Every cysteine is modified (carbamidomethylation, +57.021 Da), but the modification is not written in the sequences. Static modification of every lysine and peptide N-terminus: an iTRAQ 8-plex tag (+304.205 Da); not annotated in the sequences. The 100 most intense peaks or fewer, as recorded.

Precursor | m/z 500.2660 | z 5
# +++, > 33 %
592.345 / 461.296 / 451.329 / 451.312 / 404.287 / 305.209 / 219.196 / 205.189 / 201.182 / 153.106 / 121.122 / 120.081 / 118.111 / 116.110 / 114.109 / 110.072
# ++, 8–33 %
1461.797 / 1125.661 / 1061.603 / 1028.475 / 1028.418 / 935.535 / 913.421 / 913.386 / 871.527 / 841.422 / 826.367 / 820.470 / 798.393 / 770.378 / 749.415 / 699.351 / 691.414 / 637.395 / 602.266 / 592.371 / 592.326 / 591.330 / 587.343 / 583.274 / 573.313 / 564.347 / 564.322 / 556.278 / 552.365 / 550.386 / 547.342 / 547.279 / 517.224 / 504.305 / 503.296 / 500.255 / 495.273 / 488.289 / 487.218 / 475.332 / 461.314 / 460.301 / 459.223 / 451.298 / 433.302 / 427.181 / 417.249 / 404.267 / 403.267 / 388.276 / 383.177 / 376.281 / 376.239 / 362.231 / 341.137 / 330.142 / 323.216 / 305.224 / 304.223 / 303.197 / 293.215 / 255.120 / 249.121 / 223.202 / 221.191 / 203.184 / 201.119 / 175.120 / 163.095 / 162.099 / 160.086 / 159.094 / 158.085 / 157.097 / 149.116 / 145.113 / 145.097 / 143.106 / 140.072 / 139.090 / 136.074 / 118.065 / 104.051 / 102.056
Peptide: VGMVETNSQDRPVDDVK (confidence 90%)
Formula: C91[13C]14H177N29[15N]2O36S
Monoisotopic mass: 2496.3104 Da
Precursor error: -6.7 ppm
Share of listed intensity explained: 32%
Bonds covered: 7 of 16
Protein: Peptidyl-prolyl cis-trans isomerase (PPIL1, A0ABI7Z254)
Location: 142-158
Protein's organism: Felis catus
Assignments: 451.312 = y1 | 550.386 = y2 | 404.287 = b1 | 461.296 = b2 | 592.345 = b3 | 691.414 = b4 | 820.470 = b5 | 376.281 = a1 | 433.302 = a2 | 564.347 = a3 | 102.056 = imm E | 104.051 = imm M | 114.109 = reporter | 116.110 = reporter | 118.111 = reporter | 121.122 = reporter

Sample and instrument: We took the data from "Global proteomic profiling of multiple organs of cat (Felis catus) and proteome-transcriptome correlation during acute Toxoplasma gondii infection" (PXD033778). The sample was sourced from Felis catus. Experimental condition: time: 7 days post-infection. Enzyme used for proteolysis: trypsin. Analysis was carried out on TripleTOF 5600.